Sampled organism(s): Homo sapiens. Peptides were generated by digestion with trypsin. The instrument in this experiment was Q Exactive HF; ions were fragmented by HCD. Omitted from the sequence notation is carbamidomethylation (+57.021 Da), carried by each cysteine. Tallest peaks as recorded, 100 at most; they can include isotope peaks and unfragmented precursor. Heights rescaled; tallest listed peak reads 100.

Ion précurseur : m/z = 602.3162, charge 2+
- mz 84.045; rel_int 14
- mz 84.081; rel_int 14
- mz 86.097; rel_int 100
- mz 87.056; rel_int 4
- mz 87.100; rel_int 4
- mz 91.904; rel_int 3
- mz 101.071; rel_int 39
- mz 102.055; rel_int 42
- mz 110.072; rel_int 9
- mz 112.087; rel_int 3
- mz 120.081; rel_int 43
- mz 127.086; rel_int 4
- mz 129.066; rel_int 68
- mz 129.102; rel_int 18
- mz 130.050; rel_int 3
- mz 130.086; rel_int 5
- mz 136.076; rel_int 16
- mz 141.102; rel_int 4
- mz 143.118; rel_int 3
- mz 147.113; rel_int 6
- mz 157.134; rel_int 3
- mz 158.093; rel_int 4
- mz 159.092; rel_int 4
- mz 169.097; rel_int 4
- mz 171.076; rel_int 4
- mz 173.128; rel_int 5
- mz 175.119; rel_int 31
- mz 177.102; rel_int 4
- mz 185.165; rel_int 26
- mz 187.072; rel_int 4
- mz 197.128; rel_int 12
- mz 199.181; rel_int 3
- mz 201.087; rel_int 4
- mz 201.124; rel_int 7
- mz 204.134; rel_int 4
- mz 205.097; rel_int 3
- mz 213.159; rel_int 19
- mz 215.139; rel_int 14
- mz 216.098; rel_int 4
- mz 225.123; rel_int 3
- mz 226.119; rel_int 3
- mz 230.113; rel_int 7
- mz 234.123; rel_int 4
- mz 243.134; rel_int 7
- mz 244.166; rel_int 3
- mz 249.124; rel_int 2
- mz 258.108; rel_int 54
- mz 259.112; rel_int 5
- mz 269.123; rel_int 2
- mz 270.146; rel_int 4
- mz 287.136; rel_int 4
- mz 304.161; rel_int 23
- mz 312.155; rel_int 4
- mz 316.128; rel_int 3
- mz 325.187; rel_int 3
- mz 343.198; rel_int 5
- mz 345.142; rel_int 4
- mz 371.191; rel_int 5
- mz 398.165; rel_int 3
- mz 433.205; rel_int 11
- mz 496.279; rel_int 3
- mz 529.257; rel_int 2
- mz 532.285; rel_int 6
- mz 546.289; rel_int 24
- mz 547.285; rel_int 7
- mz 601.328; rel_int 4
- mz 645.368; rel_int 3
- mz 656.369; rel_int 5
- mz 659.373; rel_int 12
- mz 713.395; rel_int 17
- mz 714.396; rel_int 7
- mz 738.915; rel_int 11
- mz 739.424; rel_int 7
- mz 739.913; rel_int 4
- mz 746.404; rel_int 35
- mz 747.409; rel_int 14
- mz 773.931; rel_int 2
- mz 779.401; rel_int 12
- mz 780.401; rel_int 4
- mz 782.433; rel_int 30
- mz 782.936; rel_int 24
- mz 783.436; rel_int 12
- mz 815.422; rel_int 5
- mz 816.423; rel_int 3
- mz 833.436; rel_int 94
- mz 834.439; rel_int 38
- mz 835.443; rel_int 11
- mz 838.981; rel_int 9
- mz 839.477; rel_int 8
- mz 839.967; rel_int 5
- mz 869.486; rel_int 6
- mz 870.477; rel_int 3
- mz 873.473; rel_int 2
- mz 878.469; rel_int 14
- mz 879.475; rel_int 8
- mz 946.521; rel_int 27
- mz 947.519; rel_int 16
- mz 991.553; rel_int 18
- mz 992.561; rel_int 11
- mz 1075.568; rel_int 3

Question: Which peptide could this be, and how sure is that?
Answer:
1) QETVTDLAAAGK, 0.95

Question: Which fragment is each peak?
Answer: 147.113 = y1 +K | 204.134 = y2 +G | 746.404 = y8 | 946.521 = y10 +TV | 1075.568 = y11 +E | 258.108 = b2 +QE | 129.102 = y1-H2O | 130.086 = y1-NH3 | 101.071 = a1 | 230.113 = a2 | 371.191 = internal DLAA | 84.045 = E-H2O immonium | 84.081 = K-NH3 immonium | 86.097 = L/I immonium | 102.055 = E immonium | 87.100 = L/I immonium isotope | 259.112 = b2 isotope | 747.409 = y8 isotope | 947.519 = y10 isotope

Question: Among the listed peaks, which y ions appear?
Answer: y1, y2, y8, y10 and y11.

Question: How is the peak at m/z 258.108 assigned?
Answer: The identity of the m/z 258.108 peak is b2: the first 2 residues (QE), charge 1+.

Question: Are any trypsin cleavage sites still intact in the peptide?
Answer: Count: 0.

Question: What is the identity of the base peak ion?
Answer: The ion observed at m/z 86.097 is L/I immonium. It represents the immonium ion of leucine or isoleucine.